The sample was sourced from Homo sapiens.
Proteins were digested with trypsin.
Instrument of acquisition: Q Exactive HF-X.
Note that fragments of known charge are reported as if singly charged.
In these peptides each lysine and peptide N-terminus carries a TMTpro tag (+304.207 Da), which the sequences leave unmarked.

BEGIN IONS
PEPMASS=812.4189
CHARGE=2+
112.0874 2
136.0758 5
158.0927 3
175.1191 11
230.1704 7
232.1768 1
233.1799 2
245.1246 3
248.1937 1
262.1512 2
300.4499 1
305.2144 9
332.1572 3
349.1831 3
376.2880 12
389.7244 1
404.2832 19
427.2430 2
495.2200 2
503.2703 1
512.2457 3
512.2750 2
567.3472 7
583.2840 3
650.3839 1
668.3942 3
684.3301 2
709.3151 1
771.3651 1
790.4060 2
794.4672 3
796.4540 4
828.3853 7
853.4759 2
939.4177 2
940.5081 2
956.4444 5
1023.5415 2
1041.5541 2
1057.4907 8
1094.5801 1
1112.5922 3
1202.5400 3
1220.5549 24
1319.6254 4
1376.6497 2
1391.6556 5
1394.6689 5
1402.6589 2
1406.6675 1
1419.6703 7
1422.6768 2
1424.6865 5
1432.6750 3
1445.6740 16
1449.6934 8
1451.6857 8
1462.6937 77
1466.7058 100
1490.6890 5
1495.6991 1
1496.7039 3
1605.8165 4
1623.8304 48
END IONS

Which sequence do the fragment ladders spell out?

For precursor m/z 812.4189 and charge 2+: neutral mass 1622.823 Da.

y series, C-terminal end first, starting from the mass of water plus a proton (19.018):
y1 175.1191: +156.1013 = R
y2 262.1512: +87.0321 = S
y3 349.1831: +87.0319 = S
y4 512.2457: +163.0626 = Y
y5 583.2840: +71.0383 = A
y6 684.3301: +101.0461 = T
y7 771.3651: +87.0350 = S
y8 828.3853: +57.0202 = G
y9 956.4444: +128.0591 = Q
y10 1057.4907: +101.0463 = T
y11 1220.5549: +163.0642 = Y
End of the y ladder to MH+: 403.28 = V with the terminal +304.21

Stepping through the b ions from the N-terminus, beginning from a proton (1.007):
b1 404.2832: +403.2759 = V with the terminal +304.21
b2 567.3472: +163.0640 = Y
b3 668.3942: +101.0470 = T
b4 796.4540: +128.0598 = Q
b5 853.4759: +57.0219 = G
b6 940.5081: +87.0322 = S
b7 1041.5541: +101.0460 = T
b8 1112.5922: +71.0381 = A

VYTQGSTAYSSR matches; calculated mass 1622.822 Da.

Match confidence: near certain
Ions assigned: immonium R-NH3 at 112.09, immonium Y at 136.08, y1-NH3 at 158.09, y1 at 175.12, y2-NH3 at 245.12, y2 at 262.15, intact tag at 305.21, y3-NH3 at 332.16, y3 at 349.18, a1 at 376.29, b1 at 404.28, y4-NH3 at 495.22, y4 at 512.25, b2 at 567.35, y5 at 583.28, b3-H2O at 650.38, b3 at 668.39, y6 at 684.33, y7 at 771.37, b4 at 796.45, y8 at 828.39, b5 at 853.48, y9-NH3 at 939.42, b6 at 940.51, y9 at 956.44, b7-H2O at 1023.54, b7 at 1041.55, y10 at 1057.49, b8-H2O at 1094.58, b8 at 1112.59, y11-H2O at 1202.54, y11 at 1220.55, prec at 1623.83